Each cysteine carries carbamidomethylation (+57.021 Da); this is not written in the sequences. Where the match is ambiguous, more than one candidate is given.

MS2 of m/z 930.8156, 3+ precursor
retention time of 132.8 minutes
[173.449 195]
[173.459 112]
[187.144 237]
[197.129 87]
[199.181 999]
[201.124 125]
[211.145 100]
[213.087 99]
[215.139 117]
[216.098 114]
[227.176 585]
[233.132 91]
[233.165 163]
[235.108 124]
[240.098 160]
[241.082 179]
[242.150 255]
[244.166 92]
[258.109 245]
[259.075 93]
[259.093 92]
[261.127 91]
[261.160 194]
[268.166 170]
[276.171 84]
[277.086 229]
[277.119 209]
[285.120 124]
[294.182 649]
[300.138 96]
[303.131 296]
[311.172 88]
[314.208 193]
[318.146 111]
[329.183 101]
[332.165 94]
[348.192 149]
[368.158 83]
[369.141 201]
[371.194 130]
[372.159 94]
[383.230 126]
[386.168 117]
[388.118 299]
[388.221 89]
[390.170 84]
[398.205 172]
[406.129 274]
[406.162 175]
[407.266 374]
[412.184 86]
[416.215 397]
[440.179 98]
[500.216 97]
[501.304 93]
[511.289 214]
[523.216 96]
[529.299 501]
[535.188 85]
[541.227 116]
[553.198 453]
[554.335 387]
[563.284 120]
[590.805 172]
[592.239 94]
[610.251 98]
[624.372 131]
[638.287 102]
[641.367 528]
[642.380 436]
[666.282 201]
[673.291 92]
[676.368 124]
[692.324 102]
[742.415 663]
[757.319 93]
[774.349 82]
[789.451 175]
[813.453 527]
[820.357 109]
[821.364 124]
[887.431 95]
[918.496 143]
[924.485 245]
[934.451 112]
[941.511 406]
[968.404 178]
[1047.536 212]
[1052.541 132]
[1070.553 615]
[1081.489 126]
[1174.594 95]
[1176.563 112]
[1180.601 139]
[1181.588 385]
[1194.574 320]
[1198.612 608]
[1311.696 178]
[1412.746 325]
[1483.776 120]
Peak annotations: 294.182 y2+, 407.266 y3+, 554.335 y4+, 641.367 y5+, 742.415 y6+, 813.453 y7+, 941.511 y8+, 1070.553 y9+, 1198.612 y10+, 1311.696 y11+, 1412.746 y12+, 1483.776 y13+, 227.176 b2+, 314.208 b3+, 529.299 b5+, 642.380 b6+, 789.451 b7+, 918.496 b8+, 1047.536 b9+, 1194.574 b10+, 276.171 y2-H2O+, 924.485 y8-NH3+, 1052.541 y9-H2O+, 1180.601 y10-H2O+, 1181.588 y10-NH3+, 590.805 y10-H2O++, 383.230 b4-H2O+, 511.289 b5-H2O+, 624.372 b6-H2O+, 1176.563 b10-H2O+, 199.181 a2+, 501.304 a5+, 187.144 internal-TI-CO, 197.129 internal-TI-H2O, 201.124 internal-IS, 215.139 internal-TI, 216.098 internal-SQ, 233.132 internal-M[Oxidation]I-CO, 233.165 internal-IF-CO, 235.108 internal-SF, 240.098 internal-QE-H2O, 241.082 internal-EE-H2O, 242.150 internal-QI, 258.109 internal-QE, 259.075 internal-EM[Oxidation]-H2O, 259.093 internal-EE, 261.127 internal-M[Oxidation]I, 261.160 internal-IF, 277.086 internal-EM[Oxidation], 277.119 internal-FE, 285.120 internal-SSQ-H2O, 303.131 internal-SSQ, 311.172 internal-SQI-H2O, 329.183 internal-SQI, 332.165 internal-M[Oxidation]IA, 348.192 internal-SFL, 368.158 internal-QEQ-H2O, 371.194 internal-IQE, 372.159 internal-EM[Oxidation]I-H2O, 386.168 internal-QEQ, 388.118 internal-EEM[Oxidation]-H2O, 390.170 internal-EM[Oxidation]I, 406.129 internal-EEM[Oxidation], 406.162 internal-FEE, 416.215 internal-ISSQ, 553.198 internal-FEEM[Oxidation]
Call: LISSQIFEEM[Oxidation]IATIQEQATSFLFK, probability 99%
Modifications: oxidation on M10; Molecular formula: C127H200N28O40S; Precursor error: +1.9 ppm; Matched intensity: 81%; Cleavages seen: 20 of 23; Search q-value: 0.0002; From protein: Protein translocase subunit SecA (secA, Q8RI93); Organism: Fusobacterium nucleatum; Measured neutral mass: 2789.425 Da; Order taken from the database: S4-Q5, F23-K24

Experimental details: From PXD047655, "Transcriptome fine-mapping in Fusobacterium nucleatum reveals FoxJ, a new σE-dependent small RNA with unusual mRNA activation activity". The analysed material came from Fusobacterium nucleatum subsp. nucleatum ATCC 23726. The proteins had been digested by trypsin. Instrument: Orbitrap Fusion, HCD.